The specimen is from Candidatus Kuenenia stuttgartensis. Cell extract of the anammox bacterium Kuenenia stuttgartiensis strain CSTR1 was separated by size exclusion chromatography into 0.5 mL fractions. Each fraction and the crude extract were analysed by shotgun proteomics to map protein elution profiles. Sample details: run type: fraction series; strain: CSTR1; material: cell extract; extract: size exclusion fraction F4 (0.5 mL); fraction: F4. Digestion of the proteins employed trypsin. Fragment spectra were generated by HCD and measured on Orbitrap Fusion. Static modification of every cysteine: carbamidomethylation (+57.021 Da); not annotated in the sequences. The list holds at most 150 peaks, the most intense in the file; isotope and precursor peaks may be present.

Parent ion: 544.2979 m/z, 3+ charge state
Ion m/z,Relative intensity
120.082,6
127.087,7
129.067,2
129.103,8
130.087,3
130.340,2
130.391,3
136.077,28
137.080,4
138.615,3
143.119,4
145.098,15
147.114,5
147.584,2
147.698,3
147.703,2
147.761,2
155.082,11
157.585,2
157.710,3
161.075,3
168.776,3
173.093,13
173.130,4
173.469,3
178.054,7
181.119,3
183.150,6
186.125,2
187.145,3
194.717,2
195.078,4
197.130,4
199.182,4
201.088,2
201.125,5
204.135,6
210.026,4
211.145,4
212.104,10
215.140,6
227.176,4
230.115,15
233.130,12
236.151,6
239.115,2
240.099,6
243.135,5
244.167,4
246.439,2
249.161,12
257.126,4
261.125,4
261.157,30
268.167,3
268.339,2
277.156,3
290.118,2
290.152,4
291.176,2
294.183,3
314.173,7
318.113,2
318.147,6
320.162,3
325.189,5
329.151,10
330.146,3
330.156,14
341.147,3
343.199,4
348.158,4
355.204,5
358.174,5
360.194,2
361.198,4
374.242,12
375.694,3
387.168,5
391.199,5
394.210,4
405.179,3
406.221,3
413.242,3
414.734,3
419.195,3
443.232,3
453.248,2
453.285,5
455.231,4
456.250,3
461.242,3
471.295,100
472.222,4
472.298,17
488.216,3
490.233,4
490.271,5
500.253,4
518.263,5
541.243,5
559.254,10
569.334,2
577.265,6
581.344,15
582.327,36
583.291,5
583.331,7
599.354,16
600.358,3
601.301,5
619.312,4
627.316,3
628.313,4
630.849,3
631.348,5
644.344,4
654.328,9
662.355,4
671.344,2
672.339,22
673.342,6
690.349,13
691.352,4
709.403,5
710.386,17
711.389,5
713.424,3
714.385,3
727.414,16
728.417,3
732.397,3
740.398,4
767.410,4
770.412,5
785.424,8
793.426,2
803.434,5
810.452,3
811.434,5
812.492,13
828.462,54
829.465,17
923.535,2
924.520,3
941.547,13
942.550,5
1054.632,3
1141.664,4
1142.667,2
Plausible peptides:
#1 ATGPYSLITQQPLGGK: very strong, 99%
Elemental formula: C73H119N19O23
Matched intensity: 68%
Backbone bonds with an ion: 13 of 15
Measured neutral mass: 1629.872 Da
Residues the ladder does not order: A1-T2, P4-Y5
Matched peaks: 129.103 is y_1-H2O; 130.087 is y_1-NH3; 136.077 is imm Y; 137.080 is imm Y isotope; 145.098 is a_2; 147.114 is y_1; 155.082 is b_2-H2O; 173.093 is b_2; 173.130 is SL-CO internal; 183.150 is PL-CO internal; 186.125 is y_2-H2O; 187.145 is IT-CO internal; 197.130 is IT-H2O internal; 199.182 is LI-CO internal; 201.125 is SL internal; 204.135 is y_2; 211.145 is PL internal; 212.104 is b_3-H2O; 215.140 is IT internal; 227.176 is LI internal; 230.115 is b_3; 233.130 is PY-CO internal; 236.151 is y_5²⁺; 257.126 is QQ internal; 261.125 is PY internal; 261.157 is y_3; 268.167 is PLG internal; 318.147 is GPY internal; 325.189 is PLGG internal; 330.146 is PYS-H2O internal; 343.199 is ITQ internal; 348.158 is PYS internal; 358.174 is TQQ internal; 374.242 is y_4; 405.179 is GPYS internal; 406.221 is y_8-NH3²⁺; 414.734 is y_8²⁺; 419.195 is TGPY internal; 455.231 is TQQP internal; 461.242 is PYSL internal; 471.295 is y_5; 472.222 is b_5-H2O; 472.298 is y_5 isotope; 490.233 is b_5; 559.254 is b_6-H2O; 577.265 is b_6; 582.327 is y_6-NH3; 583.331 is y_6-NH3 isotope; 599.354 is y_6; 600.358 is y_6 isotope; 662.355 is a_7; 672.339 is b_7-H2O; 673.342 is b_7-H2O isotope; 690.349 is b_7; 691.352 is b_7 isotope; 710.386 is y_7-NH3; 711.389 is y_7-NH3 isotope; 727.414 is y_7; 728.417 is y_7 isotope; 785.424 is b_8-H2O; 803.434 is b_8; 810.452 is y_8-H2O; 811.434 is y_8-NH3; 828.462 is y_8; 829.465 is y_8 isotope; 923.535 is y_9-H2O; 924.520 is y_9-NH3; 941.547 is y_9; 942.550 is y_9 isotope; 1054.632 is y_10; 1141.664 is y_11; 1142.667 is y_11 isotope